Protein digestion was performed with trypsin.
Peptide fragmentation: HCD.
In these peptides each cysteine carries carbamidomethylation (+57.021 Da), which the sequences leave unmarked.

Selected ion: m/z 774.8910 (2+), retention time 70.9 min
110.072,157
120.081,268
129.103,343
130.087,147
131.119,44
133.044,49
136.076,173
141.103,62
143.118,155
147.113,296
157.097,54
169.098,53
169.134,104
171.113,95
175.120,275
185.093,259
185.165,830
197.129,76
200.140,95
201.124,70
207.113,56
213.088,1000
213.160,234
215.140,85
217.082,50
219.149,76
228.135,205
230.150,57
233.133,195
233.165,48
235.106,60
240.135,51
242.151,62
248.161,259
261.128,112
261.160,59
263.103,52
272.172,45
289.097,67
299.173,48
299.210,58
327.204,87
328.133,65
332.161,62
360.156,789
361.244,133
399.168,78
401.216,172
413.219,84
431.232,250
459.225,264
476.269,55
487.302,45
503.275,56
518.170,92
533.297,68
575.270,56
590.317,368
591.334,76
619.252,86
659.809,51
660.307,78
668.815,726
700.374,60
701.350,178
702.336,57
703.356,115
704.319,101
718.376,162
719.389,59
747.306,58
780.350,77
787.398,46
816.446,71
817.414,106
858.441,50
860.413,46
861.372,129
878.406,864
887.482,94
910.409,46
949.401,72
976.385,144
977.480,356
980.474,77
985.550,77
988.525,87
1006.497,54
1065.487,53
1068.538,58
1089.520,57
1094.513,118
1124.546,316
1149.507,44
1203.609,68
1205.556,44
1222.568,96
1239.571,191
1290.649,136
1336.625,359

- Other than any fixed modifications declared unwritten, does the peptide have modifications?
  No.

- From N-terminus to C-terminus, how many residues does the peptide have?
  14 residues.

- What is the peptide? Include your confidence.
  VIPDFVCQGGDITK
Confidence in the match: firm, 99%

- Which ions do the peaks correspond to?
  y1 (147.113); y2 (248.161); y3 (361.244); y4 (476.269); y5 (533.297); y6 (590.317); y7 (718.376); y8 (878.406); y9 (977.480); y10 (1124.546); y11 (1239.571); y12 (1336.625); y12++ (668.815); b2 (213.160); y1-H2O (129.103); y1-NH3 (130.087); y2-H2O (230.150); y7-NH3 (701.350); y8-NH3 (861.372); y12-H2O++ (659.809); y12-NH3++ (660.307); a2 (185.165); internal PD-CO (185.093); internal IT-H2O (197.129); internal PD (213.088); internal IT (215.140); internal DF-CO (235.106); internal DF (263.103); internal CQ (289.097); internal PDF (360.156); internal PDFV (459.225); internal PDFVC (619.252); Imm-F (120.081); Imm-C(cam) (133.044)